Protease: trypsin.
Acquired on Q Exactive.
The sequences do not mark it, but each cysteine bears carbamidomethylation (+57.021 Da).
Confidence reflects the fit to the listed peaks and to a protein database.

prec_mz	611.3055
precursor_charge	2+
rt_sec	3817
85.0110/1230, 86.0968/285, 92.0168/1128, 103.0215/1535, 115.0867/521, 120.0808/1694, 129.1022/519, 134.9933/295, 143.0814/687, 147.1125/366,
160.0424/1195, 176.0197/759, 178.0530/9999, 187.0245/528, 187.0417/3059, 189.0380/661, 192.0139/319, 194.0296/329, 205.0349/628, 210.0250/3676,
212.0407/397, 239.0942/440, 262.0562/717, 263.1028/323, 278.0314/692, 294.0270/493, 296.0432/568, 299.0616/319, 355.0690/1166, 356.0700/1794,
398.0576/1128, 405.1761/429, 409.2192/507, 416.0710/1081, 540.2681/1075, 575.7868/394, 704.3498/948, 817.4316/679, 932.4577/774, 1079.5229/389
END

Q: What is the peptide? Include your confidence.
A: AAFDIGRCPSK
Confidence: 99%

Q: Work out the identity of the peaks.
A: L/I immonium = 86.0968, a_2 = 115.0867, F immonium = 120.0808, y_1-H2O = 129.1022, b_2 = 143.0814, y_1 = 147.1125, b_4 = 405.1761, y_7^2 = 409.2192, y_9^2 = 540.2681, y_10^2 = 575.7868, y_6 = 704.3498, y_7 = 817.4316, y_8 = 932.4577, y_9 = 1079.5229

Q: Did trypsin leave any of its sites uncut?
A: 1 skipped, after R7.

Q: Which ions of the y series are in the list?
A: y1, y6, y7, y8, y9 and y10.

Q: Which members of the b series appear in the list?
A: b2 and b4.

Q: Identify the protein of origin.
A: Ribonuclease Z, chloroplastic (LOC104210754, A0A1U7UZ54, Nicotiana sylvestris), residues 109 to 119; the same sequence is also encoded elsewhere (other genes: 1).